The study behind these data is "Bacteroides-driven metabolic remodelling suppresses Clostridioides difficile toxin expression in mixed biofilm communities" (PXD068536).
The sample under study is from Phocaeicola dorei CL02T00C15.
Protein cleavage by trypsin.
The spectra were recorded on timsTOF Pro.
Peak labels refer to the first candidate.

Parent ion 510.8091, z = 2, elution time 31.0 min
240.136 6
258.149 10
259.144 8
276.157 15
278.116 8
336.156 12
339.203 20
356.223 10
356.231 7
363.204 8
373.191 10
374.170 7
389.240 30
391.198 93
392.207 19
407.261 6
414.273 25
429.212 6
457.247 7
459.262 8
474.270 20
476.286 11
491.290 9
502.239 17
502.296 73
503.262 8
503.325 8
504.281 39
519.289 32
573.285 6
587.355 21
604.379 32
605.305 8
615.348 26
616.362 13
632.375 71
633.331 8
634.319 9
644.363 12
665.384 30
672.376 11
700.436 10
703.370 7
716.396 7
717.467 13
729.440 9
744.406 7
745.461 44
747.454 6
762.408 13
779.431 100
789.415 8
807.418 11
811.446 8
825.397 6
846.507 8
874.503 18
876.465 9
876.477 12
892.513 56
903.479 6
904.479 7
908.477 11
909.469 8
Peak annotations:
258.149	y2-H2O
276.157	y2
278.116	internal-NY
339.203	b3-NH3
356.231	b3
389.240	y3
391.198	internal-LNY
502.296	precursor-NH3^2
504.281	internal-LNYL
519.289	b4
604.379	a5
615.348	b5-NH3
632.375	b5
665.384	y5
717.467	a6
745.461	b6
762.408	y6-NH3
779.431	y6
846.507	a7
874.503	b7
892.513	y7
Putative peptide: KLNYLIEK
Estimated confidence: firm
Modified residues: none
Chemical formula: C48H81N11O13
Precursor error: +2.1 ppm
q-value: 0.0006
Neutral mass: 1019.604 Da